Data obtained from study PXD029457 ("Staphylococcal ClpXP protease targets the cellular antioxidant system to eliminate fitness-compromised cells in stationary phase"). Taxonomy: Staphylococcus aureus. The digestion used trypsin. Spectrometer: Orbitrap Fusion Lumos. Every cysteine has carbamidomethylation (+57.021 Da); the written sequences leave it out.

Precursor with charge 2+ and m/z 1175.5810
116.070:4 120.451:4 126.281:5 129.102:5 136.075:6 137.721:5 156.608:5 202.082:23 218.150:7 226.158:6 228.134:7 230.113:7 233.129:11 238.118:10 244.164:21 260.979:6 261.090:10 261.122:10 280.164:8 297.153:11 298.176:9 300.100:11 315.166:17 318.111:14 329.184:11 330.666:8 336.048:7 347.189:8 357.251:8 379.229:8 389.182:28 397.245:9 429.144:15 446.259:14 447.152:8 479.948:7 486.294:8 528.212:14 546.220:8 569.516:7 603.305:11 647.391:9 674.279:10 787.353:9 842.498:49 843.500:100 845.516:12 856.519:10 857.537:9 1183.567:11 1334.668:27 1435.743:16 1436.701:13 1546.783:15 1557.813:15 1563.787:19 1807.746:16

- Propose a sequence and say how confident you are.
  EGMEVQIQTYEGETIGVELPK
ID confidence: 99%
Runners-up: none in contention

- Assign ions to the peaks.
  244.164 [y2]; 357.251 [y3]; 486.294 [y4]; 856.519 [y8]; 1334.668 [y12]; 1435.743 [y13]; 1563.787 [y14]; 318.111 [b3]; 447.152 [b4]; 546.220 [b5]; 674.279 [b6]; 787.353 [b7]; 129.102 [y1-H2O]; 1546.783 [y14-NH3]; 300.100 [b3-H2O]; 429.144 [b4-H2O]; 528.212 [b5-H2O]; 136.075 [imm Y]

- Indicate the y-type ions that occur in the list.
  y2, y3, y4, y8, y12, y13 and y14.

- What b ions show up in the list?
  b3, b4, b5, b6 and b7.

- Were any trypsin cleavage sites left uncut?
  No missed sites.

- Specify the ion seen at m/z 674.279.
  Ion: b6. m/z: 674.279. Corresponds to the first 6 residues (EGMEVQ), charge 1+.